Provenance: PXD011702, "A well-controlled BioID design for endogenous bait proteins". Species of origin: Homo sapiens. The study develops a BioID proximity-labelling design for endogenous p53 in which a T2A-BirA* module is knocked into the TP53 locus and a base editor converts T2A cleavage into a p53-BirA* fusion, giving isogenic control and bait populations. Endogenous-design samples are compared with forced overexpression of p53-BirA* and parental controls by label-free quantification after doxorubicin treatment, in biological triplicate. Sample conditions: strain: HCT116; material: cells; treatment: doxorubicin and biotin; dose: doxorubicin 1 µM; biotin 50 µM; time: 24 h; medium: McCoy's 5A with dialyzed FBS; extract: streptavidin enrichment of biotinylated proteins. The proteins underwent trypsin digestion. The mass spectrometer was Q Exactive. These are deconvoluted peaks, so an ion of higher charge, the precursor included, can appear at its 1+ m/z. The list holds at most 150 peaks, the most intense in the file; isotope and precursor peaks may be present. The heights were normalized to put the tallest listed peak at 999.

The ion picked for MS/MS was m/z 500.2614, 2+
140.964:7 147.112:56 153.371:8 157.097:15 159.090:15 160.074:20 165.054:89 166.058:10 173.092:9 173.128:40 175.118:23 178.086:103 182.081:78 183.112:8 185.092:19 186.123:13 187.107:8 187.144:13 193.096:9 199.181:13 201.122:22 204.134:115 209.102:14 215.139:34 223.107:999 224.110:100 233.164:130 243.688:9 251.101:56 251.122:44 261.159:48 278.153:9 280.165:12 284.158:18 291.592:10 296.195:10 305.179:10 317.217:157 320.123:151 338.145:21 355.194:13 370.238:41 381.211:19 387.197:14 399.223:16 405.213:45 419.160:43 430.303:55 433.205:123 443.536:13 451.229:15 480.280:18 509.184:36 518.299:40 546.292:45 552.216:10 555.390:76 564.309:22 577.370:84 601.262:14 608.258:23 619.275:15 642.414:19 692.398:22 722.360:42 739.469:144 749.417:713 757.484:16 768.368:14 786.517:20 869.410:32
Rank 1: SYGDFLLGK
P(correct): 99%
PTMs: none
Molecular formula: C47H70N10O14
Explained intensity: 65%
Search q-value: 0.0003
Protein's organism: Homo sapiens
Termini: one end was not made by the enzyme
Order not fixed by the main ion series: S1-Y2
Annotated peaks: 147.112 y1, 186.123 y2-H2O, 187.107 y2-NH3, 204.134 y2, 223.107 a2, 224.110 a2 M+1, 233.164 internal FL-CO, 251.101 b2, 261.159 internal FL, 317.217 y3, 320.123 internal GDF, 430.303 y4, 433.205 internal GDFL, 577.370 y5, 692.398 y6, 749.417 y7